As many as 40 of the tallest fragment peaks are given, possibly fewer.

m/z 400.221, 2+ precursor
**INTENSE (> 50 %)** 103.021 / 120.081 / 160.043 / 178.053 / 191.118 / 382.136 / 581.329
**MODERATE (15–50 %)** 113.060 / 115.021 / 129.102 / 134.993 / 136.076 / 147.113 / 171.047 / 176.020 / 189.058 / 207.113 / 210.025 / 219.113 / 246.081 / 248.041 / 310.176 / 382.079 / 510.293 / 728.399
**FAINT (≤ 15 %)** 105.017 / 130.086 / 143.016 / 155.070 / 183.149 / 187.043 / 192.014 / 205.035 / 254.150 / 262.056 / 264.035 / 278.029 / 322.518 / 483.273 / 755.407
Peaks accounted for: 147.11 -> y(1), 310.18 -> y(2), 510.29 -> y(4), 581.33 -> y(5), 728.40 -> y(6), 219.11 -> b(2), 129.10 -> y(1)-H2O, 130.09 -> y(1)-NH3, 191.12 -> a(2), 120.08 -> Imm-F, 136.08 -> Imm-Y
Best candidate: AFASIYK (very strong)
Monoisotopic mass: 798.4276 Da; Matched intensity: 38%; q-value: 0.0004; From protein: Transketolase (TKT, P29401); Protein positions: 168-174; Protein's organism: Homo sapiens; Specificity: one end was not made by the enzyme; Residues whose order the peaks leave open: S4-I5

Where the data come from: The specimen is from Homo sapiens. Experimental condition: genotype: wild type. Proteolysis: trypsin. Instrument for these spectra: Orbitrap Exploris 480.